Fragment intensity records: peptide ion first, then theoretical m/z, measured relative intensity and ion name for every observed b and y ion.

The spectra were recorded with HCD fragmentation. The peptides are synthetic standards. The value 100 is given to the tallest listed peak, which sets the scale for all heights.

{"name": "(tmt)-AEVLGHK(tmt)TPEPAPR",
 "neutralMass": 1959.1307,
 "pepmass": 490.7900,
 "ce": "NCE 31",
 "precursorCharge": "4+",
 "Mz": [440.26, 666.36, 432.27, 398.59, 699.42, 507.63, 529.32, 562.83, 659.88, 418.75, 647.90, 430.25, 767.40, 597.37, 333.68, 421.25, 642.40, 631.36, 175.12, 569.30, 220.63, 563.66, 596.01, 716.42, 760.95, 272.17, 539.98, 343.21, 384.21, 464.62, 477.95, 301.21, 510.97, 553.98, 836.48],
 "I": [100, 86, 79, 58, 52, 47, 43, 39, 30, 27, 25, 21, 19, 18, 14, 14, 14, 12, 10, 8, 7, 5, 5, 5, 5, 4, 4, 3, 3, 3, 3, 2, 2, 2, 2],
 "label": ["y4", "y6", "b8 3+", "b7 3+", "b5", "b10 3+", "b3", "y8 2+", "y10 2+", "b6 2+", "b8 2+", "b2", "y7", "b7 2+", "y6 2+", "y9 3+", "b4", "y9 2+", "y1", "y5", "y4 2+", "b12 3+", "b13 3+", "y11 2+", "b10 2+", "y2", "b11 3+", "y3", "y7 2+", "b9 3+", "y11 3+", "b1", "y12 3+", "y13 3+", "b6"]}

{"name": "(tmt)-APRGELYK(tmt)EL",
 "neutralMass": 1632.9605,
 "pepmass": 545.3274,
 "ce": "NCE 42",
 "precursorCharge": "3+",
 "Mz": [301.21, 740.43, 370.72, 618.40, 277.68, 781.47, 667.39, 508.79, 132.10, 427.26, 1016.57, 894.55, 306.19, 1080.61, 398.26, 853.51, 554.36, 618.86, 1023.59],
 "I": [100, 66, 50, 39, 35, 34, 14, 13, 11, 11, 11, 10, 6, 6, 4, 4, 2, 2, 2],
 "label": ["b1", "b5", "b5 2+", "y3", "b3 2+", "y4", "y9 2+", "b7 2+", "y1", "b6 2+", "b7", "y5", "b4 2+", "y7", "b2", "b6", "b3", "y8 2+", "y6"]}

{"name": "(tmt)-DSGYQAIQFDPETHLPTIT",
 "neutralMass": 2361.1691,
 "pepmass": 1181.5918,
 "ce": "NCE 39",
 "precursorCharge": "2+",
 "Mz": [851.41, 780.37, 964.49, 1354.65, 652.31, 1092.55, 345.20, 489.25, 431.25, 432.23, 1239.62, 233.15, 544.33, 1580.74, 909.93, 1681.79],
 "I": [100, 71, 60, 48, 39, 33, 28, 21, 17, 14, 11, 9, 3, 3, 2, 1],
 "label": ["b6", "b5", "b7", "b10", "b4", "b8", "b1", "b3", "y4", "b2", "b9", "y2", "y5", "b12", "b14 2+", "b13"]}